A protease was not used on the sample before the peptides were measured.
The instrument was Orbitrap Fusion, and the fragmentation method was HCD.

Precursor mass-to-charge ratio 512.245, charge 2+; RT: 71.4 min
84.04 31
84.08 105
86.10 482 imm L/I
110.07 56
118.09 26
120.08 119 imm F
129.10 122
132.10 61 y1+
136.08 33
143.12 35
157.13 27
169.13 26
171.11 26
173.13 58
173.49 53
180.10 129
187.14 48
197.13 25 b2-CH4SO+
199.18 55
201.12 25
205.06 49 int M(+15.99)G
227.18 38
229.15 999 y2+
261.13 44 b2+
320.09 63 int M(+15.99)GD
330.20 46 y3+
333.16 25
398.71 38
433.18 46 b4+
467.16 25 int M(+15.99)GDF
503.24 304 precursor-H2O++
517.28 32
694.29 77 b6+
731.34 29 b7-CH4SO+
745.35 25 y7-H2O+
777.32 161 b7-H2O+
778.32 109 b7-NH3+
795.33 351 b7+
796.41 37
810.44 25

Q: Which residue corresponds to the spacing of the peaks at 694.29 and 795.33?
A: Between the peaks lies a gap of 101.04, matching threonine (T), for which the residue mass is 101.05.

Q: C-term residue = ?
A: L/I = leucine or isoleucine.

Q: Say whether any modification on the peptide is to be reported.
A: Yes. Modification list: oxidation on M2.

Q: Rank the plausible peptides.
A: IM(+15.99)GDFNTPL
Estimated confidence: very strong

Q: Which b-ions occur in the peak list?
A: b2, b4, b6 and b7.